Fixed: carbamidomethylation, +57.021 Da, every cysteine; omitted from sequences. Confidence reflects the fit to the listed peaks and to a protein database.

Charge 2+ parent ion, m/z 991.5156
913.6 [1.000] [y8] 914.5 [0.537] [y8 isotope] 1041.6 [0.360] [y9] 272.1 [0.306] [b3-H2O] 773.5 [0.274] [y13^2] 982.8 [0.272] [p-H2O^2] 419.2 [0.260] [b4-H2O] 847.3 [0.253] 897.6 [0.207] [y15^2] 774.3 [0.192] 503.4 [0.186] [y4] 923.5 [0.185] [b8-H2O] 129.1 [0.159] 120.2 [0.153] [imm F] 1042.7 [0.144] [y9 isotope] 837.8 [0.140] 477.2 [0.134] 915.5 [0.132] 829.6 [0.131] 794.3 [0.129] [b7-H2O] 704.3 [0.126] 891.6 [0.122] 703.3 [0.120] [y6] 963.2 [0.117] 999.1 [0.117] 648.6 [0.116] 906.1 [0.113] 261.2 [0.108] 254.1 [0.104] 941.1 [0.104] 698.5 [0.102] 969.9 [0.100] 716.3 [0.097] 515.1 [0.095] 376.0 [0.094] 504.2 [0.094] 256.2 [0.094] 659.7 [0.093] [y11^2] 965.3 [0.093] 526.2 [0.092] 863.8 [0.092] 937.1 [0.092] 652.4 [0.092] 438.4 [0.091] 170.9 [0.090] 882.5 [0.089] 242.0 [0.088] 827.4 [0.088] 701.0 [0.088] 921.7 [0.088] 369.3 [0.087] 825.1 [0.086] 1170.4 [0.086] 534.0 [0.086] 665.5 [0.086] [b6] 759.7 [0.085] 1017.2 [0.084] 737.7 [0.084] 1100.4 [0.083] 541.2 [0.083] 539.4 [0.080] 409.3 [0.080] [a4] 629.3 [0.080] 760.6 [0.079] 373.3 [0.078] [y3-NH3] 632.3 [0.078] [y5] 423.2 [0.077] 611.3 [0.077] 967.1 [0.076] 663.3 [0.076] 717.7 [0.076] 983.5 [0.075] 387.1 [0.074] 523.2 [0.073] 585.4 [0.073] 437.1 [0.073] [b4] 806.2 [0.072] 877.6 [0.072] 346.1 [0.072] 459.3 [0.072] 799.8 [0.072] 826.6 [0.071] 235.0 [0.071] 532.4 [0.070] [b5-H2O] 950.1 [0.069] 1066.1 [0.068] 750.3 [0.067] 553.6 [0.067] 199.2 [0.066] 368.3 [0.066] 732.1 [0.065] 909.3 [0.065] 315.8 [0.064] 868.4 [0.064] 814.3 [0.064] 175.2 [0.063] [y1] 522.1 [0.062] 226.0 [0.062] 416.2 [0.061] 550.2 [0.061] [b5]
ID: STTFLDFEKPIAELQSR (almost certain)
Mods: none
Molecular formula: C89H140N22O29
Explained intensity: 41%
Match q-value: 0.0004
Protein match: Acetyl-coenzyme A carboxylase carboxyl transferase subunit alpha (accA, A0A7Y7URC0)
Residues: 2-18
Measured neutral mass: 1981.017 Da

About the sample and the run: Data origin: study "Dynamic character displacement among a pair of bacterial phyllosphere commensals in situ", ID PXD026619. Species in the dataset: Rhizobium sp. Leaf68 and Sphingomonas sp. Leaf257. Peptides were produced with trypsin as the protease. Recorded with HCD fragmentation (instrument: Orbitrap Fusion). Low-resolution MS/MS; allow 0.5 m/z on fragment masses.